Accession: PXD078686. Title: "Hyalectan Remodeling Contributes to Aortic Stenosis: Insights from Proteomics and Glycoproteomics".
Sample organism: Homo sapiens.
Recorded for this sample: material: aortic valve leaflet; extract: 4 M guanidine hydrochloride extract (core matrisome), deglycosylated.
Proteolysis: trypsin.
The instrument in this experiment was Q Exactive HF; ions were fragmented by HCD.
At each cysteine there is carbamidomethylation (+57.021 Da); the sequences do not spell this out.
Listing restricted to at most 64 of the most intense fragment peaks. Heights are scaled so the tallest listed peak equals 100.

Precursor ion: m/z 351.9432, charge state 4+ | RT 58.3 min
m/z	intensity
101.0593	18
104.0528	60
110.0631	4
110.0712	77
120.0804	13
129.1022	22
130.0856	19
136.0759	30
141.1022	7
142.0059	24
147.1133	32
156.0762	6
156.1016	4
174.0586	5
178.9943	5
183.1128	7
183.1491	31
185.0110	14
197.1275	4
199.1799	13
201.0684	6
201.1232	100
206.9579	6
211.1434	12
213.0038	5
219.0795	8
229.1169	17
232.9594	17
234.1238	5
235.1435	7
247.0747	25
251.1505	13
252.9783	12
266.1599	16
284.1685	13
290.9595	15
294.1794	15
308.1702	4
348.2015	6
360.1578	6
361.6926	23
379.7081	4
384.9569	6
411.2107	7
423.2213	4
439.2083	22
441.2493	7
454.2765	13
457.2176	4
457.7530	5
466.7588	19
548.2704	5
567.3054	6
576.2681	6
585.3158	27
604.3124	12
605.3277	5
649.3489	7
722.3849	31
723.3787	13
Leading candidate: MDLLPLHMGLHK
Confidence: 0.99
Competing matches: none close
Modified residues: none
Theoretical neutral mass: 1403.7417 Da
Error: +1.4 ppm
Cleavages seen: 8 of 11
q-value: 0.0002
Protein: Protein-glutamine gamma-glutamyltransferase 2 (TGM2, P21980)
Location: 652-663
Species: Homo sapiens
Labelled peaks:
101.0593	18	n/a
104.0528	60	immonium M
110.0631	4	n/a
110.0712	77	immonium H
120.0804	13	n/a
129.1022	22	y1-H2O
130.0856	19	y1-NH3
136.0759	30	n/a
141.1022	7	n/a
142.0059	24	n/a
147.1133	32	y1
156.0762	6	n/a
156.1016	4	n/a
174.0586	5	n/a
178.9943	5	n/a
183.1128	7	n/a
183.1491	31	n/a
185.0110	14	n/a
197.1275	4	n/a
199.1799	13	n/a
201.0684	6	n/a
201.1232	100	n/a
206.9579	6	n/a
211.1434	12	n/a
213.0038	5	n/a
219.0795	8	a2
229.1169	17	n/a
232.9594	17	n/a
234.1238	5	n/a
235.1435	7	n/a
247.0747	25	b2
251.1505	13	n/a
252.9783	12	n/a
266.1599	16	y2-H2O
284.1685	13	y2
290.9595	15	n/a
294.1794	15	n/a
308.1702	4	internal GLH
348.2015	6	internal PLH
360.1578	6	b3
361.6926	23	y6²⁺
379.7081	4	n/a
384.9569	6	n/a
411.2107	7	n/a
423.2213	4	n/a
439.2083	22	internal LHMG
441.2493	7	n/a
454.2765	13	y4
457.2176	4	n/a
457.7530	5	n/a
466.7588	19	y8²⁺
548.2704	5	n/a
567.3054	6	n/a
576.2681	6	n/a
585.3158	27	y5
604.3124	12	n/a
605.3277	5	n/a
649.3489	7	internal PLHMGL
722.3849	31	n/a
723.3787	13	n/a